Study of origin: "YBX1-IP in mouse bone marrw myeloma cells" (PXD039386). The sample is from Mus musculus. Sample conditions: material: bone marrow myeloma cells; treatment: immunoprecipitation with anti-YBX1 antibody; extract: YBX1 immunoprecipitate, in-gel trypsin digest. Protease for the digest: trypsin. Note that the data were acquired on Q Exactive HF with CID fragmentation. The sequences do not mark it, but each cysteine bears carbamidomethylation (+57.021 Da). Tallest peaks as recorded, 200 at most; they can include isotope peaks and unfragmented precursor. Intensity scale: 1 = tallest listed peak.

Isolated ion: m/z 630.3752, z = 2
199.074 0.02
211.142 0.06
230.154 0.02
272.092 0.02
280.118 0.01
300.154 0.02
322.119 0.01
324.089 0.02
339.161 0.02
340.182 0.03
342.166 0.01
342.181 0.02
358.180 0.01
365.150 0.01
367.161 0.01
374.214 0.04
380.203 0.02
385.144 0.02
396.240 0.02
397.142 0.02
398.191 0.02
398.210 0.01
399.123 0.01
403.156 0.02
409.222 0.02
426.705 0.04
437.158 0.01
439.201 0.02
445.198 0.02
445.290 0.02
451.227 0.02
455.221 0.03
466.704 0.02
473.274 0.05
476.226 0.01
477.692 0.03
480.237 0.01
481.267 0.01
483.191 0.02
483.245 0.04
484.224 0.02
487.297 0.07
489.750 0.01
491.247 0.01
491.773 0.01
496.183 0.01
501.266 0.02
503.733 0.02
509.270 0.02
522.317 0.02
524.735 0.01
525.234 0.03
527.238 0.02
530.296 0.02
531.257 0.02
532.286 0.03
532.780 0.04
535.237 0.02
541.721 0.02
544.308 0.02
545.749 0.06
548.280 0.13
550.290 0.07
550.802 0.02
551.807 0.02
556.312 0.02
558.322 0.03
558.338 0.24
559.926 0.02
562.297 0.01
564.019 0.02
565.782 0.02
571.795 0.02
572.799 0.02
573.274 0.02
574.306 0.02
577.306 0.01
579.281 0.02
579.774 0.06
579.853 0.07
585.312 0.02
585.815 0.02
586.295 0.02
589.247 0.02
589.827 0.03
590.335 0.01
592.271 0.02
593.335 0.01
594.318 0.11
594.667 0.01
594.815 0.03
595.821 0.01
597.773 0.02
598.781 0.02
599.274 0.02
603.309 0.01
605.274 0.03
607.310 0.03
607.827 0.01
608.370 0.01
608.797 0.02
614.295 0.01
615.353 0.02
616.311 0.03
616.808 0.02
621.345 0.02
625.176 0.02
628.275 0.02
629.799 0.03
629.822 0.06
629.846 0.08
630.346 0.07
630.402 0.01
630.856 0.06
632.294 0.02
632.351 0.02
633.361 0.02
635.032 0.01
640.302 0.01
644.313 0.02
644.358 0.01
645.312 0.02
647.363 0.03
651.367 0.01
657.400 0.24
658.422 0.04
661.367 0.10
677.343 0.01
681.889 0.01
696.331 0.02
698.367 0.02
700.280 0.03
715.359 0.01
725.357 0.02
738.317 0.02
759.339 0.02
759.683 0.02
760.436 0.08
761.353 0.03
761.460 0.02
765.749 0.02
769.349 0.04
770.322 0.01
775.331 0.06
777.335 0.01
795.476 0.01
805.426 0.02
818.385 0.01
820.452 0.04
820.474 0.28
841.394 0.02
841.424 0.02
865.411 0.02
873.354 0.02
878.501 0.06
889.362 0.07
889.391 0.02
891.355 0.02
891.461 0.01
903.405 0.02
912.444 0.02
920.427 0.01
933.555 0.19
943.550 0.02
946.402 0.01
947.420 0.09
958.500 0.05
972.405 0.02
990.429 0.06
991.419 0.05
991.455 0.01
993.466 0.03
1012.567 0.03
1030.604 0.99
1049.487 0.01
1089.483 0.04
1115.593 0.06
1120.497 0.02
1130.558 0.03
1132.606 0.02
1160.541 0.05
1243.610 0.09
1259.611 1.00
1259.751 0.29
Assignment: TKPLYVALAQR [almost certain, 99%]
Modifications: none; Error: -3.1 ppm; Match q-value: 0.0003; Order not shown by the fragments: A9-R11
Fragment annotation: 230.154 -> b_2, 374.214 -> y_3, 473.274 -> int PLYV, 487.297 -> y_4, 558.338 -> y_5, 579.853 -> y_10 2+, 657.400 -> y_6, 820.474 -> y_7, 933.555 -> y_8, 1030.604 -> y_9, 1259.751 -> p